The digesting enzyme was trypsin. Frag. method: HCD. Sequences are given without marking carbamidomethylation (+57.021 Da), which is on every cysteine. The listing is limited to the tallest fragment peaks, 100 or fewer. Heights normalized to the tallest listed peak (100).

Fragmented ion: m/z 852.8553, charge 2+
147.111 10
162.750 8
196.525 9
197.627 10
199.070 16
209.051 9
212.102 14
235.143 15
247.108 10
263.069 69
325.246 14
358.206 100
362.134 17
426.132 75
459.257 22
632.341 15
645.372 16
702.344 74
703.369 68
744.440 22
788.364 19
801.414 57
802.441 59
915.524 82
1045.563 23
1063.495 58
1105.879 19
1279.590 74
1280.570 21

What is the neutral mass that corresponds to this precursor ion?
The expression (m/z − 1.00728) × 2 evaluates to 1703.696 Da.

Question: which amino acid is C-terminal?
Lysine, i.e. K.

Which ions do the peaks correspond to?
ion	m/z
y1 +K	147.111
y3 +PN	358.206
y4 +T	459.257
y7 +GGE	702.344
y8 +V	801.414
y10 +FD	1063.495
y12 +SE	1279.590
b2 +M[Oxidation]D	263.069
b3 +Y	426.132
b2-CH4SO	199.070
b3-CH4SO	362.134
internal-PN	212.102

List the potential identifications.
M[Oxidation]DYSEFDVGGETPNK (0.99)

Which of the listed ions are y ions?
y1, y3, y4, y7, y8, y10 and y12.